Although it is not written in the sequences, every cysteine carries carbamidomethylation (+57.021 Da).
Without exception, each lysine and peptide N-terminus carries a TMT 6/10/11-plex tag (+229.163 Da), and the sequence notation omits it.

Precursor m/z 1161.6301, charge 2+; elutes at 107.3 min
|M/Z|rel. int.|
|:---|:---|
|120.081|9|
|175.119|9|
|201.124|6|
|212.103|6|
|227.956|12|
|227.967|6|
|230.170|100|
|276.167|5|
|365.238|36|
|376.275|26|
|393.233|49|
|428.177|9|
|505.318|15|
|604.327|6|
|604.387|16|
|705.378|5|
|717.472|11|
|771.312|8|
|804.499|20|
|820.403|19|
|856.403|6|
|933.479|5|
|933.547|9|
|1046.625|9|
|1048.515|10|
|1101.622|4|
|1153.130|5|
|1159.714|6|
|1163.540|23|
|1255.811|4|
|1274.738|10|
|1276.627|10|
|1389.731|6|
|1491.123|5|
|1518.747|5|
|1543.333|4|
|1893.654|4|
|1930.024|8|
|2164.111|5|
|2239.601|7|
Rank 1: YPNTDIDDLLESIVEK
Match probability: 0.99
Close rivals: none in contention
Modified residues: only the fixed ones
Formula: C98[13C]8H170N20[15N]2O35
Bond coverage: 14 of 15
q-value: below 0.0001
Peak annotations:
* 201.12 = internal SI
* 212.10 = internal PN
* 230.17 = whole tag
* 365.24 = a1
* 376.28 = y1
* 393.23 = b1
* 428.18 = internal PNTD
* 505.32 = y2
* 604.33 = b3
* 604.39 = y3
* 705.38 = b4
* 717.47 = y4
* 804.50 = y5
* 820.40 = b5
* 933.48 = b6
* 933.55 = y6
* 1046.63 = y7
* 1048.52 = b7
* 1159.71 = y8
* 1163.54 = b8
* 1274.74 = y9
* 1276.63 = b9
* 1518.75 = b11
* 1930.02 = y15

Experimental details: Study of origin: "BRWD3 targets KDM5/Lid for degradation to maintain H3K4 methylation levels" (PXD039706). The sample was taken from Drosophila melanogaster. Sample details: material: embryos; time: 18-24 h after egg laying; extract: anti-HA immunoprecipitation; mixed conditions: BRWD3-HA IP and Oregon-R control IP, 3 replicates each. Digestion enzyme: trypsin. Spectra were recorded on Orbitrap Fusion using HCD fragmentation.